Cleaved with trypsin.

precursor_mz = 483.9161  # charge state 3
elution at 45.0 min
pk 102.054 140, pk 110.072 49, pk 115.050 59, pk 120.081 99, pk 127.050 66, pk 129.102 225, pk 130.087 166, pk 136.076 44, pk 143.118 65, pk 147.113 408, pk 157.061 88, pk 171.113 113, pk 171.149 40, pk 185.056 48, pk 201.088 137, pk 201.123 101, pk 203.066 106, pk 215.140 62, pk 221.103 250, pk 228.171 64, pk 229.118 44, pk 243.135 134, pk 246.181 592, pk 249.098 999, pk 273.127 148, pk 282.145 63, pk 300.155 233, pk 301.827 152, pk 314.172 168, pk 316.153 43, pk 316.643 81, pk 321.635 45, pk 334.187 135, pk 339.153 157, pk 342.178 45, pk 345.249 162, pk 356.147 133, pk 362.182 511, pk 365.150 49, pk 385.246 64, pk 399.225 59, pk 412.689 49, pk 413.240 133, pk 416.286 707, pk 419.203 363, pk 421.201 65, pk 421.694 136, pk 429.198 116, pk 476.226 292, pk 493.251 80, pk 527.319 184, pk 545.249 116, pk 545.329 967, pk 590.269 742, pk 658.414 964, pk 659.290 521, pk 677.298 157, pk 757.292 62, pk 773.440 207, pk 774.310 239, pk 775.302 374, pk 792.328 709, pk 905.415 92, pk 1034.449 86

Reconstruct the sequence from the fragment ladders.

The neutral mass is 1448.726 Da for the 3+ precursor at m/z 483.9161.

The y ions, taken from the C-terminus, build up from water plus a proton (19.018):
y1 147.113: +128.095 = K
y2 246.181: +99.068 = V
y3 345.249: +99.068 = V
y4 416.286: +71.037 = A
y5 545.329: +129.043 = E
y6 658.414: +113.085 = L/I
y7 773.440: +115.026 = D
Gap between the last y ion and the whole peptide (MH+): 676.29 = residues left unassigned

For the b series, read from the N-terminus and start from a proton (1.007):
b2 249.098: +248.091 = a gap that fits M(+15.99) + T (order open)
b3 362.182: +113.084 = L/I
b4 419.203: +57.021 = G
b5 476.226: +57.023 = G
b6 590.269: +114.043 = N
b7 677.298: +87.029 = S
b8 792.328: +115.030 = D
b9 905.415: +113.087 = L/I
b10 1034.449: +129.034 = E

These steps get as far as <gap 248.091>LGGNSDLEAVVK, leaving the gaps open. L = Leu or Ile.

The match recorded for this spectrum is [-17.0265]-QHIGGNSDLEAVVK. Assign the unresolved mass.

The gap of 248.091 is [-17.0265]-QH, calculated 248.091.
The whole peptide comes to 1448.726 Da, against 1448.726 measured.

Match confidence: 0.99
Peak labels: 102.054 = imm. E | 110.072 = imm. H | 115.050 = int(GG) | 129.102 = y1-18 | 130.087 = y1-17 | 143.118 = int(IG-28) | 147.113 = y1 | 171.113 = int(IG) | 185.056 = int(SD-18) | 201.088 = int(EA) | 201.123 = int(DL-28) | 203.066 = int(SD) | 215.140 = int(LE-28) | 221.103 = a2 | 228.171 = y2-18 | 229.118 = int(DL) | 243.135 = int(LE) | 246.181 = y2 | 249.098 = b2 | 282.145 = int(EAV-18) | 300.155 = int(EAV) | 314.172 = int(LEA) | 334.187 = a3 | 339.153 = b7^2 | 342.178 = int(IGGN) | 345.249 = y3 | 362.182 = b3 | 399.225 = int(EAVV) | 413.240 = int(LEAV) | 416.286 = y4 | 419.203 = b4 | 429.198 = int(DLEA) | 476.226 = b5 | 527.319 = y5-18 | 545.329 = y5 | 590.269 = b6 | 658.414 = y6 | 659.290 = b7-18 | 677.298 = b7 | 773.440 = y7 | 774.310 = b8-18 | 775.302 = b8-17 | 792.328 = b8 | 905.415 = b9 | 1034.449 = b10